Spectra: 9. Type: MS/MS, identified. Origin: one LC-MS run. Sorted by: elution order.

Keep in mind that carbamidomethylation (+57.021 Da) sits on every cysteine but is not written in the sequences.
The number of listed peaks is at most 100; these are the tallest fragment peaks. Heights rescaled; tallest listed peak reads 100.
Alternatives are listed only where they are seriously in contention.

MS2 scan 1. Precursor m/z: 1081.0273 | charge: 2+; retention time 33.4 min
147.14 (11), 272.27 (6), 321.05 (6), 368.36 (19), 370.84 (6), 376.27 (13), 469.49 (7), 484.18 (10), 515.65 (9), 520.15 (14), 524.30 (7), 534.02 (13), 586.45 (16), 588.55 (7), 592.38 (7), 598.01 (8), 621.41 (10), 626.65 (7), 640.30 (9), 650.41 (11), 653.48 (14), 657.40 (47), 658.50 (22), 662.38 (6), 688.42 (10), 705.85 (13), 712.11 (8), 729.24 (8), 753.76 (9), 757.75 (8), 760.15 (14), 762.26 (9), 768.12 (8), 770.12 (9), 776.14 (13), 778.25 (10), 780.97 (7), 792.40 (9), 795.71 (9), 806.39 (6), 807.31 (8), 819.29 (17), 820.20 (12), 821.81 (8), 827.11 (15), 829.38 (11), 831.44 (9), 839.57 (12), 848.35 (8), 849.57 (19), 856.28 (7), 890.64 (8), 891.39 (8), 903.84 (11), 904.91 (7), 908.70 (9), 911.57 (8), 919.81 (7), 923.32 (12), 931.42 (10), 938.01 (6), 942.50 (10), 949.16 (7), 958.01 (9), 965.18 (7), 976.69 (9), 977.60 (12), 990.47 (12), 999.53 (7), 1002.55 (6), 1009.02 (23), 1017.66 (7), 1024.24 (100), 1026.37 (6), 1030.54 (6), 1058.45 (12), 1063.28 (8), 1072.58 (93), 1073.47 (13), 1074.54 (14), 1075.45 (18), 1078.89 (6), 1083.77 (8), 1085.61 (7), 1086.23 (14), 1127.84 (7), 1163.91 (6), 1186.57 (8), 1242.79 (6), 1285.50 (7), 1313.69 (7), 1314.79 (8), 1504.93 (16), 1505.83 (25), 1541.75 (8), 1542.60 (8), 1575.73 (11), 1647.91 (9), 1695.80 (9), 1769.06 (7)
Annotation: 147.14 (y1 +K), 376.27 (y4 +GAT), 520.15 (y6 +GS), 621.41 (y7 +T), 848.35 (y10 +GGL), 976.69 (y12 +GA), 1075.45 (y13 +V), 1504.93 (y18), 1575.73 (y19 +A), 272.27 (b2 +DR), 586.45 (b5 +NEA), 657.40 (b6 +A), 942.50 (b9 +PST), 999.53 (b10 +G), 1242.79 (b13 +SVG), 1313.69 (b14 +A), 831.44 (y10-NH3), 368.36 (b3-H2O), 640.30 (b6-NH3), 1058.45 (a11 or y13-NH3), 658.50 (b6 isotope)
Candidate: DRNEAAPSTGSVGAGGLTGSGATK
Est. probability: 0.99
Molecular formula: C86H145N29O36
Intensity explained: 23%
Backbone bonds with an ion: 13 of 23
Species: Methylorubrum extorquens
Residues whose order the peaks leave open: D1-R2, N3-A5, P7-T9, G15-L17, G19-S20, G21-T23

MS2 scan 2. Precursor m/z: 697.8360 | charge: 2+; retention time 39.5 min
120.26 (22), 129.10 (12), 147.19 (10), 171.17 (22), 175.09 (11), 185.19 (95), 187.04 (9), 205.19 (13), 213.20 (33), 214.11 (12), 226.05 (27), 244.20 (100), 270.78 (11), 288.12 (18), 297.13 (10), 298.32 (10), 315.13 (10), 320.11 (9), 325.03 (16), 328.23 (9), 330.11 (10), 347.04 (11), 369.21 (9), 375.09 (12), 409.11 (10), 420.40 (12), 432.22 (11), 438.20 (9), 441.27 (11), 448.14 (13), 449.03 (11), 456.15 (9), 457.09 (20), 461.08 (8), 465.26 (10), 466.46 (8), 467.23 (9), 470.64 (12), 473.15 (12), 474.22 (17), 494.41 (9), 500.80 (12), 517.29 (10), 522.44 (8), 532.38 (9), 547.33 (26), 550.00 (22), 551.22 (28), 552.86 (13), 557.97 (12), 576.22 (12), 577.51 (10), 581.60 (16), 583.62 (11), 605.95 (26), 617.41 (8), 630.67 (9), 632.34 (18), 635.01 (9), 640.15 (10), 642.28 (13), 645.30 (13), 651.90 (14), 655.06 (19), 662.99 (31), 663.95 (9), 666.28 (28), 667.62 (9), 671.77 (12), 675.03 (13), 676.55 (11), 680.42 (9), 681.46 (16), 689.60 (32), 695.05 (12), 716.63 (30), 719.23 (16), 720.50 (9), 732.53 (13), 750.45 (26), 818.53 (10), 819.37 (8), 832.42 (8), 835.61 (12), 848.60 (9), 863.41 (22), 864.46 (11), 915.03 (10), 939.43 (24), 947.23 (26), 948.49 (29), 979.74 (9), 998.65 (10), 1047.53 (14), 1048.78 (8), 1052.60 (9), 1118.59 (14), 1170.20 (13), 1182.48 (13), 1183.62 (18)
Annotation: 147.19 (y1 +K), 244.20 (y2 +P), 517.29 (y5 +TGD), 645.30 (y6 +Q), 716.63 (y7 +A), 863.41 (y8 +M[Oxidation]), 432.22 (y8++), 1182.48 (y11 +DGF), 213.20 (b2 +VI), 328.23 (b3 +D), 532.38 (b5 +GF), 750.45 (b7 +M[Oxidation]A), 129.10 (y1-H2O), 185.19 (a2), 120.26 (immonium F), 864.46 (y8 isotope)
Candidate: VIDGFM[Oxidation]AQTGDPK
Est. probability: 0.99
Molecular formula: C60H95N15O21S
Intensity explained: 27%
Backbone bonds with an ion: 8 of 12
Residues whose order the peaks leave open: V1-I2, G4-F5, T9-D11

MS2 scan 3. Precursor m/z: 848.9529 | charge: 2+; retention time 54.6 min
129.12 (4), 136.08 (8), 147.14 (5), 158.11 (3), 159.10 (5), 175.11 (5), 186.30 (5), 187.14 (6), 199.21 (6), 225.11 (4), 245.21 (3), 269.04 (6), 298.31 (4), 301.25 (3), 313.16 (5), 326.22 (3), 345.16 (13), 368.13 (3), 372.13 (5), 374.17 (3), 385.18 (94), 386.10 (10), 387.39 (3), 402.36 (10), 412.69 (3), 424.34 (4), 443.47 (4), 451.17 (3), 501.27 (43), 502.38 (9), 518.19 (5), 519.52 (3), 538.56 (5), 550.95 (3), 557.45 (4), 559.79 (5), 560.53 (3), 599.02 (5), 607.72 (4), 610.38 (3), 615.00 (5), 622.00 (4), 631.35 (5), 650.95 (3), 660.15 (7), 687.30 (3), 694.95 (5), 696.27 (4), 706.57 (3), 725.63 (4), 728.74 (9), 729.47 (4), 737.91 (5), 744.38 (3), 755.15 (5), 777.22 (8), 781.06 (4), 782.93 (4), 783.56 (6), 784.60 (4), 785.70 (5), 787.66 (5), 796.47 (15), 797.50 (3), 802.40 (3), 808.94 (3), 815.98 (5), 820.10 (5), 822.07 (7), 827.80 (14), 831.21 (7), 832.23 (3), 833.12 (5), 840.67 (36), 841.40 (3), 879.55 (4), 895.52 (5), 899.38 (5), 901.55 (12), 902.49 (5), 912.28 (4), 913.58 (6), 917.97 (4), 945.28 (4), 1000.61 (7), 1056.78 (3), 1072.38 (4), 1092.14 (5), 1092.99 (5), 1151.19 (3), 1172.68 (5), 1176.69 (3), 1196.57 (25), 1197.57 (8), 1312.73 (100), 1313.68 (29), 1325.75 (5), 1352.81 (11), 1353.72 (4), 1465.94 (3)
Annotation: 175.11 (y1 +R), 345.16 (y3 +LG), 402.36 (y4 +G), 501.27 (y5 +V), 802.40 (y8 +SVD), 901.55 (y9 +V), 1312.73 (y13), 385.18 (b3 +RLD), 610.38 (b5 +PQ), 796.47 (b7 +AD), 895.52 (b8 +V), 1196.57 (b11 +SVD), 1352.81 (b13 +VG), 1465.94 (b14 +L), 158.11 (y1-NH3), 368.13 (b3-NH3), 129.12 (a1), 386.10 (b3 isotope), 502.38 (y5 isotope), 797.50 (b7 isotope), 902.49 (y9 isotope), 1197.57 (b11 isotope), 1313.68 (y13 isotope), 1353.72 (b13 isotope)
Candidate: RLDPQADVSVDVGLGR
Est. probability: 0.99
Molecular formula: C71H121N23O25
Intensity explained: 52%
Backbone bonds with an ion: 9 of 15
Residues whose order the peaks leave open: R1-D3, P4-Q5, A6-D7, S9-D11

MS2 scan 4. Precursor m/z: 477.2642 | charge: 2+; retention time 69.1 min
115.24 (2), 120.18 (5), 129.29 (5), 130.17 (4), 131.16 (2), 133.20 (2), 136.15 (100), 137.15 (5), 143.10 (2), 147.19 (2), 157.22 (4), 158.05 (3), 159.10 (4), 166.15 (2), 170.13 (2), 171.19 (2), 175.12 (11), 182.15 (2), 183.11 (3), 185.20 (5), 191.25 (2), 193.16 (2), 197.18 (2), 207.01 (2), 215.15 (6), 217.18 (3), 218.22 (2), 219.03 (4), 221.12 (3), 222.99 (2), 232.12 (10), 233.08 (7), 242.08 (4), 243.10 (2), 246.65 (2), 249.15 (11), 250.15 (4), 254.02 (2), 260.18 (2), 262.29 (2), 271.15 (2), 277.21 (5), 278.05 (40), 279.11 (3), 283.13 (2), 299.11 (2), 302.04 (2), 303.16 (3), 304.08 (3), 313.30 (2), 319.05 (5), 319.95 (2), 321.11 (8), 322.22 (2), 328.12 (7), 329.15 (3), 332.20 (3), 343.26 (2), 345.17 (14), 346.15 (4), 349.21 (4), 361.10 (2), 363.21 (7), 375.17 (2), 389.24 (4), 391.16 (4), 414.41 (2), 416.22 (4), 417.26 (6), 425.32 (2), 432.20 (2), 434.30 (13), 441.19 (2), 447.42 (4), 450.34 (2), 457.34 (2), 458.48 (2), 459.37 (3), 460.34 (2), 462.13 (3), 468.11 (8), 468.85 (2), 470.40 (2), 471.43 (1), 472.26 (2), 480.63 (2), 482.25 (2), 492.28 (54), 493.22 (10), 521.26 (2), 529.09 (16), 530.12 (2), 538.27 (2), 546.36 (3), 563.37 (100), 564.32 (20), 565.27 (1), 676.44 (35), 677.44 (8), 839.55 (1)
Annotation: 175.12 (y1 +R), 232.12 (y2 +G), 345.17 (y3 +L), 492.28 (y4 +F), 563.37 (y5 +A), 676.44 (y6 +L), 278.05 (b3 +GGY), 391.16 (b4 +L), 462.13 (b5 +A), 260.18 (b3-H2O), 363.21 (a4), 434.30 (a5), 136.15 (immonium Y), 493.22 (y4 isotope), 564.32 (y5 isotope), 677.44 (y6 isotope)
Candidate: GGYLAFLGR
Est. probability: 0.99
Molecular formula: C45H68N12O11
Intensity explained: 62%
Backbone bonds with an ion: 6 of 8
Residues whose order the peaks leave open: G1-Y3

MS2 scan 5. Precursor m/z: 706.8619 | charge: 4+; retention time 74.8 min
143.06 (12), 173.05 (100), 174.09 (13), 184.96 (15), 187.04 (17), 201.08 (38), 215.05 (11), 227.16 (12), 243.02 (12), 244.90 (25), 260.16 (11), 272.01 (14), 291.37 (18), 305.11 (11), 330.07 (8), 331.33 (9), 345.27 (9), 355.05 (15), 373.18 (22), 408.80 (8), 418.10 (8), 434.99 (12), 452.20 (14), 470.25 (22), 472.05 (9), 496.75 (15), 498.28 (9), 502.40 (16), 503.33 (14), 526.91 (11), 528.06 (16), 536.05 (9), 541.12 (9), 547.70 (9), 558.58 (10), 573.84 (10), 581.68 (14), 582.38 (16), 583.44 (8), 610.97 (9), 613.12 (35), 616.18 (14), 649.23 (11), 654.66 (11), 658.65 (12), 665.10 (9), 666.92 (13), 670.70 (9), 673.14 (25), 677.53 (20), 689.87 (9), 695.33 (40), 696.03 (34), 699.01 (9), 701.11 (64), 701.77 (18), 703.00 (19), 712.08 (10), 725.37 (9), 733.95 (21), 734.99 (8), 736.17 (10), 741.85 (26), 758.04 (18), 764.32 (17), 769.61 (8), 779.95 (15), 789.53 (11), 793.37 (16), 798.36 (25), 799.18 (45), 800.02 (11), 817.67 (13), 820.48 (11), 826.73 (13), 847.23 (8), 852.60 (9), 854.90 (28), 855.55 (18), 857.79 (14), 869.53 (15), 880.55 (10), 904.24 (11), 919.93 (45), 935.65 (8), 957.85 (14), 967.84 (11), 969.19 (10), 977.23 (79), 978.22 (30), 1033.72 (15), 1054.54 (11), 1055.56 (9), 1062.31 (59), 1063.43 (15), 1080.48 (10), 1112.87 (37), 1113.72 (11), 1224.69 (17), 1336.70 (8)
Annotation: 260.16 (y2 +IK), 331.33 (y3 +A), 582.38 (y5 +HN), 869.53 (y8 +GDD), 1054.54 (y10 +GK), 1224.69 (y12 +GL), 613.12 (y12++), 677.53 (y13++ +E), 733.95 (y14++ +I), 798.36 (y15++ +E), 854.90 (y16++ +I), 919.93 (y17++ +E), 977.23 (y18++ +D), 1033.72 (y19++ +L), 1062.31 (y20++ +G), 1112.87 (y21++ +T), 201.08 (b2 +SL), 330.07 (b3 +E), 470.25 (b5-H2O), 173.05 (a2), 583.44 (y5 isotope)
Candidate: SLETGLTGLDEIEIEGLGKGDDHNAIK
Est. probability: 0.99
Molecular formula: C120H198N32O46
Intensity explained: 35%
Backbone bonds with an ion: 17 of 26
Residues whose order the peaks leave open: S1-L2, T4-L6, G16-L17, G18-K19, G20-D22, H23-N24, I26-K27

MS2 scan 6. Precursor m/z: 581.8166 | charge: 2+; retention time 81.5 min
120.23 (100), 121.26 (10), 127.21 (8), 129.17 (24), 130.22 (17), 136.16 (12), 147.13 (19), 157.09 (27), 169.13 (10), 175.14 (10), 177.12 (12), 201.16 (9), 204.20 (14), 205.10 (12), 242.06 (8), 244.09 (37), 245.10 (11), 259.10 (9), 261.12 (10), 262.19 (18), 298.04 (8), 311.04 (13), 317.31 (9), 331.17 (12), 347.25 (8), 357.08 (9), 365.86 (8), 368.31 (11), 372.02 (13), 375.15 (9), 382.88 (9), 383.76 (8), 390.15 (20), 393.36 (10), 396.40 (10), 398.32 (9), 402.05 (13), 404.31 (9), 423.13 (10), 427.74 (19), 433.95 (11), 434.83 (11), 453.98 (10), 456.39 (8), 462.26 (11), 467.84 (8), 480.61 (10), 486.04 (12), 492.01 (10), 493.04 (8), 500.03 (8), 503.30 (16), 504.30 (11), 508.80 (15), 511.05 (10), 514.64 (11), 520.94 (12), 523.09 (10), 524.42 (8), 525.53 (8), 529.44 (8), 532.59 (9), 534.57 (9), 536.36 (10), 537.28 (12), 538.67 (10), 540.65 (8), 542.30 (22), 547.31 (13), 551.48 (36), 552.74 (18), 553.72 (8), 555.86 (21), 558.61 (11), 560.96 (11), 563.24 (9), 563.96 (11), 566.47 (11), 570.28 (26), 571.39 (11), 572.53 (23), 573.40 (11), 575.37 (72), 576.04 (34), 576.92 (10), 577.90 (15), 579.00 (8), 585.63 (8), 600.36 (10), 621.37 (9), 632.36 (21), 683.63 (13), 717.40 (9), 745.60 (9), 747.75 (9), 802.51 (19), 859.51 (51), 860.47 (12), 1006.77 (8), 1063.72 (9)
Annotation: 147.13 (y1 +K), 204.20 (y2 +G), 390.15 (y3 +W), 503.30 (y4 +L), 632.36 (y5 +E), 802.51 (y7 +GL), 859.51 (y8 +G), 1063.72 (y10 +GF), 157.09 (b2 +VG), 129.17 (a2 or y1-H2O), 120.23 (immonium F), 860.47 (y8 isotope)
Candidate: VGFGGLELWGK
Est. probability: 0.99
Molecular formula: C56H83N13O14
Intensity explained: 23%
Backbone bonds with an ion: 9 of 10
Residues whose order the peaks leave open: G5-L6

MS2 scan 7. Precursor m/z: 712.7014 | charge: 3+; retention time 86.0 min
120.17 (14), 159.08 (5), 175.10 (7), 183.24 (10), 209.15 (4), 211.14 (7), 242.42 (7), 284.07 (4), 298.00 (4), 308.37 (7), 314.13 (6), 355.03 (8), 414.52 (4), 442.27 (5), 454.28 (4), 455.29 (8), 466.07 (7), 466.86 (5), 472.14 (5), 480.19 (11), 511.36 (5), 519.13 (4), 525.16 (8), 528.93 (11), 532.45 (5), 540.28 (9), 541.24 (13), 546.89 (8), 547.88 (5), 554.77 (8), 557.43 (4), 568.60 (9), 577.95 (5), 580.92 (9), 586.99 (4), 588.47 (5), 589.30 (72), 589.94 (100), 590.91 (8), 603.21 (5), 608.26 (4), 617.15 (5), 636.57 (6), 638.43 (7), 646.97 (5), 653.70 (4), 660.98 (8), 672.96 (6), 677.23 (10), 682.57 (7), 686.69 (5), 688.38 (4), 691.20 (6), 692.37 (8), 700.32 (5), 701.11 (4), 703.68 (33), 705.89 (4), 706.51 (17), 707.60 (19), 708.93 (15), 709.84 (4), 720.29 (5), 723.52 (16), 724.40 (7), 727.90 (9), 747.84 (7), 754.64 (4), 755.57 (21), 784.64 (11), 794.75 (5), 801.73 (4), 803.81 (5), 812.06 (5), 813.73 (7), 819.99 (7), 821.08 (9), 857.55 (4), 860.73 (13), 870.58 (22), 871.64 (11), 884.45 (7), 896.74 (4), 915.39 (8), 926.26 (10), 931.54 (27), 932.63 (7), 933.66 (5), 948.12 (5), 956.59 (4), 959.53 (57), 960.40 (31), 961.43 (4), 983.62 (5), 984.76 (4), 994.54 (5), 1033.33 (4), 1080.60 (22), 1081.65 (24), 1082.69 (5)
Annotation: 723.52 (y6), 870.58 (y7 +F), 983.62 (y8 +L), 1080.60 (y9 +P), 541.24 (y9++), 589.30 (y10++ +P), 784.64 (y14++), 755.57 (b7), 959.53 (b9 +GF), 480.19 (b9++), 528.93 (b10++ +P), 707.60 (b13++ +PLF), 706.51 (y6-NH3), 568.60 (b11-H2O++), 455.29 (b4-NH3 or y4-H2O), 120.17 (immonium F), 724.40 (y6 isotope), 871.64 (y7 isotope), 960.40 (b9 isotope), 984.76 (y8 isotope)
Candidate: DSLRPADGFPPLFSYNAIR
Est. probability: 0.99
Molecular formula: C98H146N26O28
Intensity explained: 37%
Backbone bonds with an ion: 7 of 18
Residues whose order the peaks leave open: D1-P5, A6-D7, G8-F9, S14-R19

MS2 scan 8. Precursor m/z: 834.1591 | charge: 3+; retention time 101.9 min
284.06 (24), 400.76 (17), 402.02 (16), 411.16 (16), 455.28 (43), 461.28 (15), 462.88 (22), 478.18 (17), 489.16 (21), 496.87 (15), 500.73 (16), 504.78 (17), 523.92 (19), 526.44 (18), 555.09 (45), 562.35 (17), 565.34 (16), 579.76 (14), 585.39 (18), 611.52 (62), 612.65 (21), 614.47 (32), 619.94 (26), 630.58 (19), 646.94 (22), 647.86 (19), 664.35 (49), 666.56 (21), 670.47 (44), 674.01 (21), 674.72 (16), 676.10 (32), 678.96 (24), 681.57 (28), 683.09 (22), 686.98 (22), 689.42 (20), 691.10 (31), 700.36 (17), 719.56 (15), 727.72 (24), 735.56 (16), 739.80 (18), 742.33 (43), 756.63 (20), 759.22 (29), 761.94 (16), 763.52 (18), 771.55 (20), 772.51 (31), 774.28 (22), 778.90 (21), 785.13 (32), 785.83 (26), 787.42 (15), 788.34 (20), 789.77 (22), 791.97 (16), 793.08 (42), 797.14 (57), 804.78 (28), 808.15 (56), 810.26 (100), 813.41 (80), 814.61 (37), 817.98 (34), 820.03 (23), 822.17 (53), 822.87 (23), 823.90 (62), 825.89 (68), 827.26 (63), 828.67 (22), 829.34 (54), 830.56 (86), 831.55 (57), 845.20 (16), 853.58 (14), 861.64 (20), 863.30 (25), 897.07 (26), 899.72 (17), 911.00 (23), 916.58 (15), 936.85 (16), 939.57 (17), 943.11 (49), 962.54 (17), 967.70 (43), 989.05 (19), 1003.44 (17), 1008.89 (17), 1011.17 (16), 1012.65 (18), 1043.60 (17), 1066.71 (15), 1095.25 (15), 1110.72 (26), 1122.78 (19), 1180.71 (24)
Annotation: 670.47 (y6), 771.55 (y7 +T), 1012.65 (y10 +LGA), 1180.71 (y12 +AP), 455.28 (b9++), 504.78 (b10++ +V), 1122.78 (b11 +N), 611.52 (b12++ +V)
Candidate: RLLDGLGIAVNVVAPLGATPADLVR
Est. probability: 0.99
Molecular formula: C112H194N32O32
Intensity explained: 9%
Backbone bonds with an ion: 8 of 24
Species: Methylorubrum extorquens
Residues whose order the peaks leave open: R1-A9, A14-P15, L16-A18, P20-R25

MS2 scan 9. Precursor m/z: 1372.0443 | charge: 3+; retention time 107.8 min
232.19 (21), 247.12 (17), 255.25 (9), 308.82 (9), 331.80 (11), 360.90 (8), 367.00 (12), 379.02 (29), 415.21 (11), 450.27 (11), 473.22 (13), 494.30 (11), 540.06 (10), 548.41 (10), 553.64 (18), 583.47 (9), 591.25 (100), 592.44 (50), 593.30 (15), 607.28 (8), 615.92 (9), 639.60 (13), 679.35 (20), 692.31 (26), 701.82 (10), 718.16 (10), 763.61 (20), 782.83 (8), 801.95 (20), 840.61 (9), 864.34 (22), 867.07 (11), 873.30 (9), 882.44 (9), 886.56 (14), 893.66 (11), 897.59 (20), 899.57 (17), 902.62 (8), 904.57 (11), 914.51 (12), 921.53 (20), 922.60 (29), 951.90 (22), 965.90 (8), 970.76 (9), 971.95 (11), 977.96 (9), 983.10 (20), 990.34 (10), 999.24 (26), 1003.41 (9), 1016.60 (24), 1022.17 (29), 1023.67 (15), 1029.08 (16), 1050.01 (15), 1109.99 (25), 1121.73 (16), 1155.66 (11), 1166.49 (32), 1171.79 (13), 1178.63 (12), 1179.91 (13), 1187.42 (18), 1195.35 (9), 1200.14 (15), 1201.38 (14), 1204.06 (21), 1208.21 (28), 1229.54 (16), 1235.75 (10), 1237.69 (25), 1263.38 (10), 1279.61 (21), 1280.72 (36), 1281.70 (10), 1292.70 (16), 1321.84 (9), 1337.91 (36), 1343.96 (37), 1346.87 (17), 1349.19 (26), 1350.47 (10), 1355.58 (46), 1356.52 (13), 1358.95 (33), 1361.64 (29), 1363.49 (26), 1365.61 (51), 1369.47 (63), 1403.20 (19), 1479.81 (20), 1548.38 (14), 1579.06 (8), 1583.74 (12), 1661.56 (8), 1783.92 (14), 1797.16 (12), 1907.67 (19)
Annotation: 232.19 (y2 +GR), 379.02 (y3 +F), 494.30 (y4 +D), 591.25 (y5 +P), 692.31 (y6 +T), 864.34 (y8 +TA), 921.53 (y9 +G), 1178.63 (y12 +GVT), 1279.61 (y13 +T), 1479.81 (y15 +SI), 1579.06 (y16 +V), 1337.91 (b13), 1187.42 (b23++), 1361.64 (b26++ +YVS), 360.90 (y3-H2O), 882.44 (b9-H2O), 592.44 (y5 isotope)
Candidate: LATPTTDEARLPAVLANTAGFVYYVSITGVTGTATPDFGR
Est. probability: 0.90
Molecular formula: C185H289N47O59
Intensity explained: 24%
Backbone bonds with an ion: 14 of 39
Species: Methylorubrum extorquens
Residues whose order the peaks leave open: L1-A13, V14-Y23, G29-T31, T33-A34, G39-R40

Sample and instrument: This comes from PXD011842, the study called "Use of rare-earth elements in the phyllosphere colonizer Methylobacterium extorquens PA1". The sample under study is from Methylorubrum extorquens PA1. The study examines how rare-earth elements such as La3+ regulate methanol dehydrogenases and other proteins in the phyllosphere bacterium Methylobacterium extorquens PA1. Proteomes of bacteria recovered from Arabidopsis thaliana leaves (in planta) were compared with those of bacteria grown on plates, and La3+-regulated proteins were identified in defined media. Conditions of this sample: strain: PA1; material: bacterial cells; setting: in planta (Arabidopsis thaliana phyllosphere). Digestion: trypsin. Acquired on Orbitrap Fusion with HCD. Fragment m/z values are accurate only to about 0.5.